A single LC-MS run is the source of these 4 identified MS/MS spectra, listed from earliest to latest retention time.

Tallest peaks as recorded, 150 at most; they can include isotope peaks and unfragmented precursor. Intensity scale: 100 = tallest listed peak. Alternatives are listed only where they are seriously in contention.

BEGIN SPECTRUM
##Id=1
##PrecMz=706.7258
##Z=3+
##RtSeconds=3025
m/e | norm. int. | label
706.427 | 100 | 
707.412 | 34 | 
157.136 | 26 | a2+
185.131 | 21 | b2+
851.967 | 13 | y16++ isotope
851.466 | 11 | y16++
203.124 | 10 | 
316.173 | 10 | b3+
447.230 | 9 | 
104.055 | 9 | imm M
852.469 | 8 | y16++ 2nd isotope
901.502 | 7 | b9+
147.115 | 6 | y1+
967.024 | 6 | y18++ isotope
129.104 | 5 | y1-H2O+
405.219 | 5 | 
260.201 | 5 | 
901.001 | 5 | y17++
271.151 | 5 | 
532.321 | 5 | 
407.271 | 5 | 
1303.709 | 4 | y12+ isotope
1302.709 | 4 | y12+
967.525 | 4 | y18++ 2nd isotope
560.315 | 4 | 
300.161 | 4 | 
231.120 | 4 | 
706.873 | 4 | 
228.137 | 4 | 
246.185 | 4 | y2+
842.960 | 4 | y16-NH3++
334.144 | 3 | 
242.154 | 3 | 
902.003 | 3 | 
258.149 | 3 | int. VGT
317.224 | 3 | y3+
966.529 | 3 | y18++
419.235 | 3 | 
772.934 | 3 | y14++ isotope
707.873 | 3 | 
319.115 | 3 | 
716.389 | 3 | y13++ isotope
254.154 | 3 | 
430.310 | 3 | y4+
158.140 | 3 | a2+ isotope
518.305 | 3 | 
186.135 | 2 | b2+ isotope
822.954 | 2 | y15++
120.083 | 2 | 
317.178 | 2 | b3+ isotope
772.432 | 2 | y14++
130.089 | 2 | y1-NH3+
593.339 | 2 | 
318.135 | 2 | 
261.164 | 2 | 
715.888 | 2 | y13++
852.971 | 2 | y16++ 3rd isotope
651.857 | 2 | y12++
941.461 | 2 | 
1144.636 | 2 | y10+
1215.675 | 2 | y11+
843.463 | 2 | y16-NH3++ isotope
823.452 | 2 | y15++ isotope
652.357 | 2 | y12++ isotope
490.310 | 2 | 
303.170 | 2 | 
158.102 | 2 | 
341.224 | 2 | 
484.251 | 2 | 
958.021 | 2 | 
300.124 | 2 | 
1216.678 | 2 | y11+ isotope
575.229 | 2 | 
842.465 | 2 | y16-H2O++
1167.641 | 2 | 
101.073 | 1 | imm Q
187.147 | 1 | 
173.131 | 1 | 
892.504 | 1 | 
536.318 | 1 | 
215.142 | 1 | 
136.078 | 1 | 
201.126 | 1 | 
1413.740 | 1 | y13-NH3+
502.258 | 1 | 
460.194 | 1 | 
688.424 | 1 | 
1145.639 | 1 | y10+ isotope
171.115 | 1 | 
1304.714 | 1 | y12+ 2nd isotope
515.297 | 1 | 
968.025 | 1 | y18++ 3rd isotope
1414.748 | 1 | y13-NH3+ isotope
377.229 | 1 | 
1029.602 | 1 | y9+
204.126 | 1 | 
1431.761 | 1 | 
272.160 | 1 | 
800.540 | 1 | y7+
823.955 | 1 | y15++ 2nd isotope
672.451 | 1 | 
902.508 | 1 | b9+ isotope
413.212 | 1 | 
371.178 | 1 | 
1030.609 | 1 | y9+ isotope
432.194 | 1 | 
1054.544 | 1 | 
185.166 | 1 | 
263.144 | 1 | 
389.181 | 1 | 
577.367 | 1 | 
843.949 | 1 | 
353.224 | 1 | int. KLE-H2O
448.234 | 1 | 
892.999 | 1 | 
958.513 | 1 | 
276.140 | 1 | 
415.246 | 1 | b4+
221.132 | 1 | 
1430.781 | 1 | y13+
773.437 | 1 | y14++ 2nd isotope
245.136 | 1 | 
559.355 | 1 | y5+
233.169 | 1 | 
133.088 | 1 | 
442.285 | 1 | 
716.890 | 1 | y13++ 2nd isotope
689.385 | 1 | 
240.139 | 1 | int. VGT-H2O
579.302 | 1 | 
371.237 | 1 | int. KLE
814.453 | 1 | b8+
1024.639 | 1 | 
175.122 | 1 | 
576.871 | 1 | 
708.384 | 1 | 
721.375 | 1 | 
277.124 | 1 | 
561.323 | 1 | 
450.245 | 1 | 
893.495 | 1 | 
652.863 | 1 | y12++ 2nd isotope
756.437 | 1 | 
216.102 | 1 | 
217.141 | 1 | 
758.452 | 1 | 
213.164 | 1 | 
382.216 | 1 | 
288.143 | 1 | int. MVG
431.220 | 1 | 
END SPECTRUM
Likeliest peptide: AIMVGTLQSADNDKLELAVK picked at isotope +2
Match probability: 99%

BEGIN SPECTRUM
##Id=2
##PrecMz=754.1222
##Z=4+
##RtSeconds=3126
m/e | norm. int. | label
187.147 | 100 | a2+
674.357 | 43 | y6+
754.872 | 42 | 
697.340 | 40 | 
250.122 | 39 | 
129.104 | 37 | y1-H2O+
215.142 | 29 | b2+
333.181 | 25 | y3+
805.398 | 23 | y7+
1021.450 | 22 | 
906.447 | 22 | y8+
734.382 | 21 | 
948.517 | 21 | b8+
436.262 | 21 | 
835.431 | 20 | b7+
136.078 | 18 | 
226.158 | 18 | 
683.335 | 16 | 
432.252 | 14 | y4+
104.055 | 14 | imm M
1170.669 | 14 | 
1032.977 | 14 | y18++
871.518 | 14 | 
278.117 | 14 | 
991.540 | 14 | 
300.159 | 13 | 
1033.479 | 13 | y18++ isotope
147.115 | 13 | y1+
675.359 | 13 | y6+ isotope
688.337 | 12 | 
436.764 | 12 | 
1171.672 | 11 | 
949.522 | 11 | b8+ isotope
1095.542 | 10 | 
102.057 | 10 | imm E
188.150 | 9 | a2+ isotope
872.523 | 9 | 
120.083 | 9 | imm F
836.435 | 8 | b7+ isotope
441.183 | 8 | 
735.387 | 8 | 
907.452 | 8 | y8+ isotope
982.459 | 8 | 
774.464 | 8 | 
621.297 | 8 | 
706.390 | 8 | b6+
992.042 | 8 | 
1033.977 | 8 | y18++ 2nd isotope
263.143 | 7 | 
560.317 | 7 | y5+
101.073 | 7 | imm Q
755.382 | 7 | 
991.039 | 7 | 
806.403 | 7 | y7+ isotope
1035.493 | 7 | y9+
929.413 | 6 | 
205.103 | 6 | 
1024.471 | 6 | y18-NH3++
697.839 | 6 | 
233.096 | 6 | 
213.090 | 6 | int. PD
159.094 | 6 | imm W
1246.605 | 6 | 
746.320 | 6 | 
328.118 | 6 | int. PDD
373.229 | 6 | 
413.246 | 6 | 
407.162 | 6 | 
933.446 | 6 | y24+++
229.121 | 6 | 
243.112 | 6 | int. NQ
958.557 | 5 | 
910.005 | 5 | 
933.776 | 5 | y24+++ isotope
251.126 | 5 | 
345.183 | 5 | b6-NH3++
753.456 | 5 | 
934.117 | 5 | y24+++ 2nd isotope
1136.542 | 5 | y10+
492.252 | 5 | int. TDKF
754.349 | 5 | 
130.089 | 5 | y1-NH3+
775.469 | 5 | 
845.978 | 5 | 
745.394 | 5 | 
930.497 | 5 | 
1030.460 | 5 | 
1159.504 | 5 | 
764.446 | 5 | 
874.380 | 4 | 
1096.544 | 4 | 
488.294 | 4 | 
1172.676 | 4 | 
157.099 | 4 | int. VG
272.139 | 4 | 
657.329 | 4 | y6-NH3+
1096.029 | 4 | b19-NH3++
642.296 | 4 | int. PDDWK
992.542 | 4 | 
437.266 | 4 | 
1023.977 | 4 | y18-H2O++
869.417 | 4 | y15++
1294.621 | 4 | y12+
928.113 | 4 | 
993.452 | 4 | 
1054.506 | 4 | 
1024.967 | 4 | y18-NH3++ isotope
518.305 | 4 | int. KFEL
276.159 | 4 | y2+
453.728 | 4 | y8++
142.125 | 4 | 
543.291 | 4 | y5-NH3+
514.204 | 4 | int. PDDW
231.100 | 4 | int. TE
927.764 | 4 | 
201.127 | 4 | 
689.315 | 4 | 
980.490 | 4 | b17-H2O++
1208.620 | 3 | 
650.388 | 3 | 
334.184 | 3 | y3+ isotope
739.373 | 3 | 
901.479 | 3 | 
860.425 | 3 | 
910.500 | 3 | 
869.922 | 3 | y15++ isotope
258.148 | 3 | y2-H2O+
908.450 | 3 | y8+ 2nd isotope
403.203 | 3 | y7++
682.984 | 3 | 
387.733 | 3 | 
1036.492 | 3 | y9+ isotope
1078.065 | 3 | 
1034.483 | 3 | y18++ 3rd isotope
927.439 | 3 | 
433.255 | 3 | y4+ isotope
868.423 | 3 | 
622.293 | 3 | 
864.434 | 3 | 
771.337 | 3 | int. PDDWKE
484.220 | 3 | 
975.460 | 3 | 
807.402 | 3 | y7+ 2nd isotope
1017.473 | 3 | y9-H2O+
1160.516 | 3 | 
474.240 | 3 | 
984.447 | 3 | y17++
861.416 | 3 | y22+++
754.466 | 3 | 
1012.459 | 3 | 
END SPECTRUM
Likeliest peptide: TITDKFELPDDWKESATETMNQVGEK picked at isotope +1
Match probability: 99%

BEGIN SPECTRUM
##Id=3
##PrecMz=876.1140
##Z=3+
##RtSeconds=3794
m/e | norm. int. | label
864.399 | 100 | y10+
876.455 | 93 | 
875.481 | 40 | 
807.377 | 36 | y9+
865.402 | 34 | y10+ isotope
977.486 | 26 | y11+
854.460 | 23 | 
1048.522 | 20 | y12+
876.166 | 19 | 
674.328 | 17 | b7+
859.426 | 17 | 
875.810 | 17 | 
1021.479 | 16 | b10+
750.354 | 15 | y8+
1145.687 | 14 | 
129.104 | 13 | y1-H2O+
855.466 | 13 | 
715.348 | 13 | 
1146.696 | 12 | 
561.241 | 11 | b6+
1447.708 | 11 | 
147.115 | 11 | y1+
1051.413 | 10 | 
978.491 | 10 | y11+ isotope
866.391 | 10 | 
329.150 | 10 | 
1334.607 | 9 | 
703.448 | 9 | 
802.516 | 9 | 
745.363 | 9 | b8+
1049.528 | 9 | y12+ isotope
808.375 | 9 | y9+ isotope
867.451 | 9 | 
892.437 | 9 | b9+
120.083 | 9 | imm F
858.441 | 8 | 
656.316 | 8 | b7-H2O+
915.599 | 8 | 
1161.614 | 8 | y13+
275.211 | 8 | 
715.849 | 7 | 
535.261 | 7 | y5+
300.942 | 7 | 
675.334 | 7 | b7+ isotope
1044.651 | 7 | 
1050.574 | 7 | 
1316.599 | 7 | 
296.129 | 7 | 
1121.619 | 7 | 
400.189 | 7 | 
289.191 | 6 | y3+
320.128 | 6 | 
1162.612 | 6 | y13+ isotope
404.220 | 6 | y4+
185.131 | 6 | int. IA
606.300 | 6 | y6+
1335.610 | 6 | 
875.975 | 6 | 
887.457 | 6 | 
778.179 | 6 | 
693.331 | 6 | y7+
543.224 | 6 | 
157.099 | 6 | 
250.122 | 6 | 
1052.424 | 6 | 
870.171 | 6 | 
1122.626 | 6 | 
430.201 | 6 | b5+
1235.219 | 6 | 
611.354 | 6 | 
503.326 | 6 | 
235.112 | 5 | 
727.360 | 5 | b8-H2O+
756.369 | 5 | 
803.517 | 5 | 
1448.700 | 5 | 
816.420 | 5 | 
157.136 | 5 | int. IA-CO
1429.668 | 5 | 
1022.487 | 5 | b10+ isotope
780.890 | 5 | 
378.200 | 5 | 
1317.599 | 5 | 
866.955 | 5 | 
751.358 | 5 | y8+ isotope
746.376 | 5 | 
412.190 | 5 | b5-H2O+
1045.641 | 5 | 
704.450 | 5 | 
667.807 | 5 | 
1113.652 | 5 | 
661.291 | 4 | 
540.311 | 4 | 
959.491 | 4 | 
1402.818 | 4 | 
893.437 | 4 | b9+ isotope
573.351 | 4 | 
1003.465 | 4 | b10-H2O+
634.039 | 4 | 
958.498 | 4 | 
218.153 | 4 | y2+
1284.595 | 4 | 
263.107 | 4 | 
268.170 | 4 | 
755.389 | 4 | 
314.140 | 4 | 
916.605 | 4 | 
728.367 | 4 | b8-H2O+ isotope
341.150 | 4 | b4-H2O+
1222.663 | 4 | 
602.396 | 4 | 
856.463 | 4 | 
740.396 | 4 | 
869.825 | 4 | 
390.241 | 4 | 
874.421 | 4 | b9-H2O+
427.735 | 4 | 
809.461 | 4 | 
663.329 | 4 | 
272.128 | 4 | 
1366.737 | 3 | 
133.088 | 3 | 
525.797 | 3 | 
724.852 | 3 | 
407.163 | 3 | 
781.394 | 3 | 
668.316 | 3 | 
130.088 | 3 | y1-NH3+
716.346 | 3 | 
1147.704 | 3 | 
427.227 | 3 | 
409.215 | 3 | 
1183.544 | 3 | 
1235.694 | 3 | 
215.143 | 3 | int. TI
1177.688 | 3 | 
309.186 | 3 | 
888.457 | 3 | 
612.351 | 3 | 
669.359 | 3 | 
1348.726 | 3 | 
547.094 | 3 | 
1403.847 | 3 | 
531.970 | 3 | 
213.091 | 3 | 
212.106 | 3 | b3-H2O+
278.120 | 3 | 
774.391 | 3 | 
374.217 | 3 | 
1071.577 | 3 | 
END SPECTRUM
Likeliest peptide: AGTEAMIAFEP(+15.99)DTIIALGGGSAMDAAK picked at isotope +2
Match probability: 90%

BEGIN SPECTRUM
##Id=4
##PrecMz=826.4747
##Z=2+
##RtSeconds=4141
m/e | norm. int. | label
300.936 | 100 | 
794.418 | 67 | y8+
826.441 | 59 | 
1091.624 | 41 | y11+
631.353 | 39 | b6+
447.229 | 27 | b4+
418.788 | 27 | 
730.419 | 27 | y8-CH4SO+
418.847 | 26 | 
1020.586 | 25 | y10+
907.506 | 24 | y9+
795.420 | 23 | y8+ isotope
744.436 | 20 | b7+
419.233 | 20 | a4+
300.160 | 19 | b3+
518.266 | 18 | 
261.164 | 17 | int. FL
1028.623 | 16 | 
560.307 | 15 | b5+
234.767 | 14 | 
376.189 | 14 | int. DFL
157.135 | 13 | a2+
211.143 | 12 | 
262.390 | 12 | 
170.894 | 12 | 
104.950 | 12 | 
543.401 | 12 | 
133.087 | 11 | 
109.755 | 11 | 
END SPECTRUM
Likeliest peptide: IADFLALIGATTGM(+15.99)LK picked at isotope +1
Match probability: 90%

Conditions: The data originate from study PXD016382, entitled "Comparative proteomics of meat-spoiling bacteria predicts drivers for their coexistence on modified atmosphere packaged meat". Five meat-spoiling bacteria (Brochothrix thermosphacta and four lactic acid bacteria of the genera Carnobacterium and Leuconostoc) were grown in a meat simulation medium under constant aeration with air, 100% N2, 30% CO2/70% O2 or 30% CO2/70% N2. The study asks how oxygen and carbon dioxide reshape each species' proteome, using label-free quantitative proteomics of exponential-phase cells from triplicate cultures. The sample: material: bacterial cells; medium: meat simulation medium; time: exponential growth phase. Proteolysis was carried out with trypsin. Acquisition: HCD on Q Exactive HF-X.